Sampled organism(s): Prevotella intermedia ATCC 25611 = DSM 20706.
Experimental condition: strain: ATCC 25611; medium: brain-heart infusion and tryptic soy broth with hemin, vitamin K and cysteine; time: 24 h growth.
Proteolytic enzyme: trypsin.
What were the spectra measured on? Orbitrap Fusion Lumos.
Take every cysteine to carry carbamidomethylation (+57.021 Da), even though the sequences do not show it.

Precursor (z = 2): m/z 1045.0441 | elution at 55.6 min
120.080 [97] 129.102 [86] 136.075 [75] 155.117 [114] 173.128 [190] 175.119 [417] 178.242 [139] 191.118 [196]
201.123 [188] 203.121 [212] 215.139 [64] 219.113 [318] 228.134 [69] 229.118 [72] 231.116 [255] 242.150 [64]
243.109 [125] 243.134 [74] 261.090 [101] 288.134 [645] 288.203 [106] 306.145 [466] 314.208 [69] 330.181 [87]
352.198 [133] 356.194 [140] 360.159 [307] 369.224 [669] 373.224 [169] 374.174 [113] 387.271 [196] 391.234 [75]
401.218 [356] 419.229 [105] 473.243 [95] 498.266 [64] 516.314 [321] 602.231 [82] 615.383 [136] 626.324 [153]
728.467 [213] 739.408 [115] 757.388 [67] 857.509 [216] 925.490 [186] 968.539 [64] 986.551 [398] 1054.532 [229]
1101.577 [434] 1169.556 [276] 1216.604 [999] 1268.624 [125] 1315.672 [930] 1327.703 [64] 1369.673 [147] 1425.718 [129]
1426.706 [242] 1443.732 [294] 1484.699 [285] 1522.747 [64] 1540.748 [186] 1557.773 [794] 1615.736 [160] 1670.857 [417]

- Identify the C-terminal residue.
  Arginine [R].

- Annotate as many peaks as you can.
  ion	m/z
immonium F	120.08
internal SI-CO	173.13
y1	175.12
a2	191.12
internal SI	201.12
internal EL-CO	215.14
b2	219.11
internal LN	228.13
internal VE	229.12
internal NQ	243.11
internal EL	243.13
b3-H2O	288.13
y2	288.20
b3	306.15
internal SIL	314.21
internal LNQ	356.19
y3	387.27
a4	391.23
b4-H2O	401.22
b4	419.23
y4	516.31
y5	615.38
y6	728.47
b7-NH3	757.39
y7	857.51
y8-H2O	968.54
y8	986.55
y9	1101.58
y10	1216.60
y11	1315.67
y12-H2O	1425.72
y12-NH3	1426.71
y12	1443.73
y13-NH3	1540.75
y13	1557.77
y14	1670.86

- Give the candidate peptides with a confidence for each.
  AFSILNQVDDEELVEVIR, 99%
Apparently also in the isolation window: VMELMDTVDEWIQEPPR (2+), giving b2 231.12, b3 360.16, y3 369.22, b4 473.24, y4 498.27, y5 626.32, y6 739.41, y7 925.49, y8 1054.53, y9 1169.56, y10 1268.62, y11 1369.67, y12 1484.70, y13 1615.74